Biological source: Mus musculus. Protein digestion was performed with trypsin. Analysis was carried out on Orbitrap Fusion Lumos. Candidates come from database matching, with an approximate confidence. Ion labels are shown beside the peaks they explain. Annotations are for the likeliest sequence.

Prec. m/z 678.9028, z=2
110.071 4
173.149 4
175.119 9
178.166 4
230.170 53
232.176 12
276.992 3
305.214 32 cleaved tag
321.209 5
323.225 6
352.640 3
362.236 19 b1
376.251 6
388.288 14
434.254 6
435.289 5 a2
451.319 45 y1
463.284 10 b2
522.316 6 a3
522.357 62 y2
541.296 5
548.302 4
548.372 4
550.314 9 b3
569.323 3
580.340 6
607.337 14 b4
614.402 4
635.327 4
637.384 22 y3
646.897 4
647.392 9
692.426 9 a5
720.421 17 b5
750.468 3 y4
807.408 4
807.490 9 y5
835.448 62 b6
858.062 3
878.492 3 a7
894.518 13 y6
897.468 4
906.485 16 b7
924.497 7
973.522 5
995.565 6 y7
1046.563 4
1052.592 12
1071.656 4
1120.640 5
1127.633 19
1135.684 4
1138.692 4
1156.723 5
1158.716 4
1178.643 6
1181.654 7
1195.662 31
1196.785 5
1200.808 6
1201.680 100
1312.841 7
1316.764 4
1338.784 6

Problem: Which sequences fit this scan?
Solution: (tmtpro)-GTSGIDAK(tmtpro)
Estimated confidence: confident, 99%
Also possible: none found